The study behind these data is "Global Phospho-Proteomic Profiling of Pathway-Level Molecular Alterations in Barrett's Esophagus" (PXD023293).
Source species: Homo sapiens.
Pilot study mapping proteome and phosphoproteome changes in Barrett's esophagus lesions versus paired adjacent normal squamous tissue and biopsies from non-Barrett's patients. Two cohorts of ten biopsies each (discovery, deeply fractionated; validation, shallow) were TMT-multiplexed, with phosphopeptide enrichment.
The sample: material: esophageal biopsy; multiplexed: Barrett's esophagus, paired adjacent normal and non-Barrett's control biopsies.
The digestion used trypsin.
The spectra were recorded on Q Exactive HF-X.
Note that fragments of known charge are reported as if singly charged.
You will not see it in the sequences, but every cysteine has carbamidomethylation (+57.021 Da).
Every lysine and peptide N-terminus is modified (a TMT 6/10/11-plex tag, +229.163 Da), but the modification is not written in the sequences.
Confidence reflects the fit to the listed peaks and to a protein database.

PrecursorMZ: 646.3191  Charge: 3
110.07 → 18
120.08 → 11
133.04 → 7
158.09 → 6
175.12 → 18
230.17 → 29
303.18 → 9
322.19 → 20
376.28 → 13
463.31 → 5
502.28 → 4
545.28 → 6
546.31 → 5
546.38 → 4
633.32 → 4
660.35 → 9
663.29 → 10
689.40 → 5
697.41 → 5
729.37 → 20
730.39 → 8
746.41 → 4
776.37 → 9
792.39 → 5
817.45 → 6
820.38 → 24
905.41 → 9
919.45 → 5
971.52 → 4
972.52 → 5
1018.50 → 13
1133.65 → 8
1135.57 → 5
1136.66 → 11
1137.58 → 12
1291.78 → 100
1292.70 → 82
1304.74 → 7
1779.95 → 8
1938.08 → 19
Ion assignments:
175.12 → y1
303.18 → y2
663.29 → y5
776.37 → y6
905.41 → y7
1018.50 → y8
546.31 → b3
660.35 → b4
820.38 → b5
919.45 → b6
158.09 → y1-NH3
792.39 → a5
133.04 → C(cam) immonium
230.17 → tag ion
Shortlist:
- QTSNCVLEICAEQR (near certain)
Formula: C75[13C]4H134N23[15N]O28S2
Precursor mass error: +0.5 ppm
Bonds covered: 9 of 13
Species: Homo sapiens
Neutral mass: 1935.935 Da